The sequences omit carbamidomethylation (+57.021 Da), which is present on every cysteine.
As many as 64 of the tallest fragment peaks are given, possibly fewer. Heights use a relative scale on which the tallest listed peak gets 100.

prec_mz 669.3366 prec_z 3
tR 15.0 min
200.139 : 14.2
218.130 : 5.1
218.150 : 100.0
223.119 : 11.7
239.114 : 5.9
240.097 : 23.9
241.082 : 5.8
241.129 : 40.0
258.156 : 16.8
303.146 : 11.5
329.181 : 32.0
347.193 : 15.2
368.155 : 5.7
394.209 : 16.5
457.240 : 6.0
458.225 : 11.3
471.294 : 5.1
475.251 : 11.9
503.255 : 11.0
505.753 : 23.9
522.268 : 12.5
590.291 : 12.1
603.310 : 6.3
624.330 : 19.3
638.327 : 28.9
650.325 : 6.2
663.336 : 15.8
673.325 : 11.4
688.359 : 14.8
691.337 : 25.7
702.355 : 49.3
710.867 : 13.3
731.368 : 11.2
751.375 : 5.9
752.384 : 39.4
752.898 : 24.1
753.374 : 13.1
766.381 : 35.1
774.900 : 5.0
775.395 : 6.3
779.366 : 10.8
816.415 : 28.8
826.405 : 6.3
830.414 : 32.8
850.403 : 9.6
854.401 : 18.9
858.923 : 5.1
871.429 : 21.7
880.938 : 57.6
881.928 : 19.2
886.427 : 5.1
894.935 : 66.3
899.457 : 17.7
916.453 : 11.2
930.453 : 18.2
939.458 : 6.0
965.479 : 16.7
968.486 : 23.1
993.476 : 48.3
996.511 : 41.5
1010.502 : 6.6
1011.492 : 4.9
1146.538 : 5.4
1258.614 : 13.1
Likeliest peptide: TRSGTSTYRPPAQQQEAK, probable
Modifications: none; Mass error: -4.9 ppm; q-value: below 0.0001; Taxon: Leishmania mexicana; Residues the ladder does not order: T1-R2, S3-T5, P11-A12
Ion assignments:
200.139 : 14.2 <y2-H2O>
218.130 : 5.1 <?>
218.150 : 100.0 <y2>
223.119 : 11.7 <?>
239.114 : 5.9 <?>
240.097 : 23.9 <?>
241.082 : 5.8 <?>
241.129 : 40.0 <b2-NH3>
258.156 : 16.8 <b2>
303.146 : 11.5 <?>
329.181 : 32.0 <y3-H2O>
347.193 : 15.2 <y3>
368.155 : 5.7 <?>
394.209 : 16.5 <int PPAQ>
457.240 : 6.0 <y4-H2O>
458.225 : 11.3 <y4-NH3>
471.294 : 5.1 <?>
475.251 : 11.9 <y4>
503.255 : 11.0 <b5>
505.753 : 23.9 <b9^2>
522.268 : 12.5 <int PPAQQ>
590.291 : 12.1 <b6>
603.310 : 6.3 <y5>
624.330 : 19.3 <?>
638.327 : 28.9 <b12^2>
650.325 : 6.2 <int PPAQQQ>
663.336 : 15.8 <p-H2O^3>
673.325 : 11.4 <b7-H2O>
688.359 : 14.8 <?>
691.337 : 25.7 <b7>
702.355 : 49.3 <b13^2>
710.867 : 13.3 <?>
731.368 : 11.2 <y6>
751.375 : 5.9 <?>
752.384 : 39.4 <y13^2>
752.898 : 24.1 <?>
753.374 : 13.1 <?>
766.381 : 35.1 <b14^2>
774.900 : 5.0 <?>
775.395 : 6.3 <?>
779.366 : 10.8 <?>
816.415 : 28.8 <?>
826.405 : 6.3 <a8>
830.414 : 32.8 <b15^2>
850.403 : 9.6 <?>
854.401 : 18.9 <b8>
858.923 : 5.1 <?>
871.429 : 21.7 <?>
880.938 : 57.6 <?>
881.928 : 19.2 <?>
886.427 : 5.1 <b16-NH3^2>
894.935 : 66.3 <b16^2>
899.457 : 17.7 <y8>
916.453 : 11.2 <?>
930.453 : 18.2 <b17^2>
939.458 : 6.0 <?>
965.479 : 16.7 <?>
968.486 : 23.1 <?>
993.476 : 48.3 <b9-NH3>
996.511 : 41.5 <y9>
1010.502 : 6.6 <b9>
1011.492 : 4.9 <?>
1146.538 : 5.4 <?>
1258.614 : 13.1 <b12-NH3>

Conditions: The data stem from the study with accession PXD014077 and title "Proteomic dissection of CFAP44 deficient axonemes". Taxonomy: Leishmania mexicana MHOM/GT/2001/U1103. Conditions of this sample: strain: MHOM/GT/2001/U1103 Cas9 T7; material: flagellar skeletons (axonemes) of promastigotes; genotype: parental (Cas9 T7); extract: detergent- and salt-insoluble flagellar skeleton fraction. enzyme=trypsin. Fragmentation: HCD; instrument: Q Exactive.